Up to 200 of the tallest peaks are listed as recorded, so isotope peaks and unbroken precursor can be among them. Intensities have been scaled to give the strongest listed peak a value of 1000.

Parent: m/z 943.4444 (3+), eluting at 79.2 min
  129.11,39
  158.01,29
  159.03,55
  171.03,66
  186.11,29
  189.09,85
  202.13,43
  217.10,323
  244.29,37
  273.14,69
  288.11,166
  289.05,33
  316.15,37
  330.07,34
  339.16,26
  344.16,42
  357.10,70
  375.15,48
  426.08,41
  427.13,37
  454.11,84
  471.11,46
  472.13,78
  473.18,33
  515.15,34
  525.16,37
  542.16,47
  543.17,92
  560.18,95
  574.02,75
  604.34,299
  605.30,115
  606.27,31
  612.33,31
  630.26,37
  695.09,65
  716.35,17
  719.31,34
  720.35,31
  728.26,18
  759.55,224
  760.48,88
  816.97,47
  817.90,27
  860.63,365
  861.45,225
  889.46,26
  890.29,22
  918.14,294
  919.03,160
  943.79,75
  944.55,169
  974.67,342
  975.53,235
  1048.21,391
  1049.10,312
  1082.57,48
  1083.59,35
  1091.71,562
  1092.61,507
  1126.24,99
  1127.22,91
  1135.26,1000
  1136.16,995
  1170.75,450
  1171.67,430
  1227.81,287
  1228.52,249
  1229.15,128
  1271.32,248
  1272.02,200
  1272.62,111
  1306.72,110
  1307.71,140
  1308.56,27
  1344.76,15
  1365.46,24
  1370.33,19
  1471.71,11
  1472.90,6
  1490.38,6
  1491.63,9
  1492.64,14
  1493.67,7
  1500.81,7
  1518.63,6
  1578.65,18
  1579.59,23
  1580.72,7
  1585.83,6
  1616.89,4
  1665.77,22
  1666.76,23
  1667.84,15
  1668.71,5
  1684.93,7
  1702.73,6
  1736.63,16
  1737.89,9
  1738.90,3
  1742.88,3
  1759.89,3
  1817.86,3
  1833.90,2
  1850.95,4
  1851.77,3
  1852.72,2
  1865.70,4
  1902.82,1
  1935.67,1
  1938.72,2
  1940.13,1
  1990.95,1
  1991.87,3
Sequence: TDASNASSFLDSDELERTGIDLGTTGR (99%)
PTMs: none
Theoretical neutral mass: 2827.3108 Da
Precursor mass error: +0.2 ppm
Backbone bonds with an ion: 16 of 26
Stretches of unproven order: T1-D2, L15-T18, G19-I20, L22-R27
Peaks accounted for: 189.09 [a2]; 217.10 [b2]; 288.11 [b3]; 316.15 [y3-17]; 357.10 [b4-18]; 375.15 [b4]; 471.11 [b5-18]; 472.13 [b5-17]; 542.16 [b6-18]; 543.17 [b6-17]; 560.18 [b6]; 604.34 [y6]; 605.30 [y6 isotope]; 630.26 [b7-17]; 695.09 [y13^2+]; 719.31 [y7]; 759.55 [y14^2+]; 816.97 [y15^2+]; 860.63 [y16^2+]; 889.46 [y9]; 918.14 [y17^2+]; 974.67 [y18^2+]; 1048.21 [y19^2+]; 1082.57 [y20-18^2+]; 1091.71 [y20^2+]; 1126.24 [y21-18^2+]; 1135.26 [y21^2+]; 1170.75 [y22^2+]; 1227.81 [y23^2+]; 1271.32 [y24^2+]; 1306.72 [y25^2+]; 1665.77 [b16-17]; 1666.76 [b16-17 isotope]

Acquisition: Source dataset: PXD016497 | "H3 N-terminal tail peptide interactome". Species of origin: Xenopus laevis. Experimental condition: material: egg extract; extract: biotinylated H3.3 N-terminal tail peptide pull-down, streptavidin beads. Proteolytic enzyme: trypsin. The spectra come from Orbitrap Fusion, and fragmentation was by HCD. Fragments were measured at unit resolution, so match them within 0.5 m/z.